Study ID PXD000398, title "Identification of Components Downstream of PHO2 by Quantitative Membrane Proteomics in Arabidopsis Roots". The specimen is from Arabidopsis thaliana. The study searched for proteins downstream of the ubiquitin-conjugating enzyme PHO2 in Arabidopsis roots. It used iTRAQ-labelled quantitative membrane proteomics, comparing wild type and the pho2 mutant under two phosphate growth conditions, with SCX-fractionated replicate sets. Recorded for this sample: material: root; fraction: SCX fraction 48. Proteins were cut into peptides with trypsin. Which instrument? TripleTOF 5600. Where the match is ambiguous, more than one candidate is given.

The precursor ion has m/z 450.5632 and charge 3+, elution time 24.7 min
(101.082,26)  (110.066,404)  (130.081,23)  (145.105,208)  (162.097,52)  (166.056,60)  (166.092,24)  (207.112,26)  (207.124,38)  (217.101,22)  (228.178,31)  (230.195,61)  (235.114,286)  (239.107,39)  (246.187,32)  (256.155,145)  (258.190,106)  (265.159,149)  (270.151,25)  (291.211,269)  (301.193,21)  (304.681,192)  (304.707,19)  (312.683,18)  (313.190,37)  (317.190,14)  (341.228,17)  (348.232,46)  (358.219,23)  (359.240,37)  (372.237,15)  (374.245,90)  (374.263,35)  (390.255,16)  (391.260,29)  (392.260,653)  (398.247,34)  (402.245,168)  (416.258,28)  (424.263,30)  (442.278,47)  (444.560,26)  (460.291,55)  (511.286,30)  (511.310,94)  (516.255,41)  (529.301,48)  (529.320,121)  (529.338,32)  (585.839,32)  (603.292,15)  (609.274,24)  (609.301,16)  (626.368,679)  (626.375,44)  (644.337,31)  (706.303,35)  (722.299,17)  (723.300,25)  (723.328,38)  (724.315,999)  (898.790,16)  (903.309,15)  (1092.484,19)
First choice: [iTRAQ4plex]-LTTC[Methylthio]DPHTK[iTRAQ4plex] (near certain, 99%)
Modifications: an iTRAQ 4-plex tag on the N-terminus, methylthio (MMTS) blocking on C4 and an iTRAQ 4-plex tag on K9 | Calculated monoisotopic mass: 1348.6723 Da | Share of listed intensity explained: 53% | Bonds covered: 8 of 8 | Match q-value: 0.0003 | Measured neutral mass: 1348.668 Da
What each peak is:
(101.082,26)(unknown)  (110.066,404)(unknown)  (130.081,23)(unknown)  (145.105,208)(unknown)  (162.097,52)(unknown)  (166.056,60)(unknown)  (166.092,24)(unknown)  (207.112,26)(unknown)  (207.124,38)(unknown)  (217.101,22)(unknown)  (228.178,31)(unknown)  (230.195,61)(a(1))  (235.114,286)(unknown)  (239.107,39)(unknown)  (246.187,32)(unknown)  (256.155,145)(y(3)-H2O²⁺)  (258.190,106)(b(1))  (265.159,149)(y(3)²⁺)  (270.151,25)(unknown)  (291.211,269)(y(1))  (301.193,21)(unknown)  (304.681,192)(y(4)-H2O²⁺)  (304.707,19)(unknown)  (312.683,18)(unknown)  (313.190,37)(unknown)  (317.190,14)(unknown)  (341.228,17)(b(2)-H2O)  (348.232,46)(unknown)  (358.219,23)(unknown)  (359.240,37)(b(2))  (372.237,15)(unknown)  (374.245,90)(y(2)-H2O)  (374.263,35)(unknown)  (390.255,16)(unknown)  (391.260,29)(unknown)  (392.260,653)(y(2))  (398.247,34)(unknown)  (402.245,168)(unknown)  (416.258,28)(unknown)  (424.263,30)(unknown)  (442.278,47)(b(3)-H2O)  (444.560,26)(precursor-H2O³⁺)  (460.291,55)(b(3))  (511.286,30)(unknown)  (511.310,94)(y(3)-H2O)  (516.255,41)(unknown)  (529.301,48)(unknown)  (529.320,121)(y(3))  (529.338,32)(unknown)  (585.839,32)(unknown)  (603.292,15)(unknown)  (609.274,24)(b(4))  (609.301,16)(unknown)  (626.368,679)(unknown)  (626.375,44)(y(4))  (644.337,31)(unknown)  (706.303,35)(b(5)-H2O)  (722.299,17)(unknown)  (723.300,25)(unknown)  (723.328,38)(unknown)  (724.315,999)(b(5))  (898.790,16)(unknown)  (903.309,15)(unknown)  (1092.484,19)(y(8))